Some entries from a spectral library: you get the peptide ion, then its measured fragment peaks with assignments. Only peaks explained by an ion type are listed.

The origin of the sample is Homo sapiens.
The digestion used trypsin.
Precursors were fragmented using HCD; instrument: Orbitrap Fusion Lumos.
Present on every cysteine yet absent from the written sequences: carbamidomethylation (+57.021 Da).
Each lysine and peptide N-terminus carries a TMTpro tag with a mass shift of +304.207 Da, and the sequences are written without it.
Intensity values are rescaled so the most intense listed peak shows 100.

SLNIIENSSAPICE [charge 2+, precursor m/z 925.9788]
mz: 183.149, int: 30 <int PI-CO>
mz: 211.144, int: 13 <int PI>
mz: 274.122, int: 5 <int IC>
mz: 290.080, int: 19 <y2-H2O>
mz: 305.214, int: 5 <cleaved tag>
mz: 308.091, int: 100 <y2>
mz: 371.175, int: 19 <int PIC>
mz: 392.247, int: 7 <b1>
mz: 421.176, int: 5 <y3>
mz: 477.337, int: 3 <a2>
mz: 505.331, int: 8 <b2>
mz: 518.228, int: 53 <y4>
mz: 589.265, int: 6 <y5>
mz: 619.374, int: 33 <b3>
mz: 704.463, int: 10 <a4>
mz: 732.459, int: 44 <b4>
mz: 845.542, int: 29 <b5>
mz: 974.586, int: 15 <b6>
mz: 975.588, int: 16 <b6 M+1>
mz: 1088.628, int: 12 <b7>
mz: 1089.630, int: 12 <b7 M+1>
mz: 1157.642, int: 3 <b8-H2O>
mz: 1175.660, int: 9 <b8>
mz: 1244.681, int: 9 <b9-H2O>
mz: 1262.694, int: 10 <b9>
mz: 1305.734, int: 3 <a10>
mz: 1315.720, int: 7 <b10-H2O>
mz: 1333.727, int: 8 <b10>
mz: 1334.732, int: 10 <b10 M+1>
Match confidence: confident

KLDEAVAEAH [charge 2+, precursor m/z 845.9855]
mz: 110.071, int: 19 <immonium H>
mz: 156.077, int: 96 <y1>
mz: 209.103, int: 7 <y2-H2O>
mz: 227.114, int: 41 <y2>
mz: 305.215, int: 4 <cleaved tag>
mz: 338.146, int: 8 <y3-H2O>
mz: 356.157, int: 9 <y3>
mz: 427.194, int: 26 <y4>
mz: 583.358, int: 47 <b5^2+>
mz: 597.299, int: 6 <y6>
mz: 632.892, int: 63 <b6^2+>
mz: 668.411, int: 56 <b7^2+>
mz: 726.341, int: 7 <y7>
mz: 732.932, int: 100 <b8^2+>
mz: 737.517, int: 15 <b1>
mz: 768.450, int: 62 <b9^2+>
mz: 836.980, int: 12 <precursor-H2O^2+>
mz: 850.602, int: 8 <b2>
mz: 954.453, int: 5 <y9>
mz: 965.628, int: 23 <b3>
mz: 1066.674, int: 5 <a4>
mz: 1094.670, int: 14 <b4>
mz: 1137.711, int: 6 <a5>
mz: 1165.707, int: 26 <b5>
mz: 1236.781, int: 6 <a6>
mz: 1264.776, int: 33 <b6>
mz: 1335.812, int: 19 <b7>
mz: 1436.854, int: 5 <a8>
mz: 1464.854, int: 41 <b8>
Match confidence: confident

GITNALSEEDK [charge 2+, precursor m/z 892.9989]
mz: 305.214, int: 31 <cleaved tag>
mz: 362.236, int: 40 <b1>
mz: 447.325, int: 23 <a2>
mz: 451.320, int: 100 <y1>
mz: 475.320, int: 65 <b2>
mz: 566.347, int: 35 <y2>
mz: 576.368, int: 25 <b3>
mz: 662.416, int: 5 <a4>
mz: 690.411, int: 44 <b4>
mz: 695.390, int: 33 <y3>
mz: 733.453, int: 15 <a5>
mz: 761.448, int: 69 <b5>
mz: 806.421, int: 5 <y4-H2O>
mz: 824.433, int: 25 <y4>
mz: 846.537, int: 12 <a6>
mz: 874.532, int: 74 <b6>
mz: 883.993, int: 37 <precursor-H2O^2+>
mz: 911.465, int: 83 <y5>
mz: 961.564, int: 23 <b7>
mz: 1024.549, int: 38 <y6>
mz: 1062.609, int: 5 <a8>
mz: 1072.596, int: 11 <b8-H2O>
mz: 1090.607, int: 31 <b8>
mz: 1095.586, int: 32 <y7>
mz: 1192.600, int: 5 <y8-NH3>
mz: 1209.629, int: 26 <y8>
mz: 1219.650, int: 30 <b9>
mz: 1310.677, int: 46 <y9>
mz: 1317.652, int: 7 <b10-NH3>
mz: 1334.677, int: 82 <b10>
mz: 1423.763, int: 10 <y10>
Match confidence: confident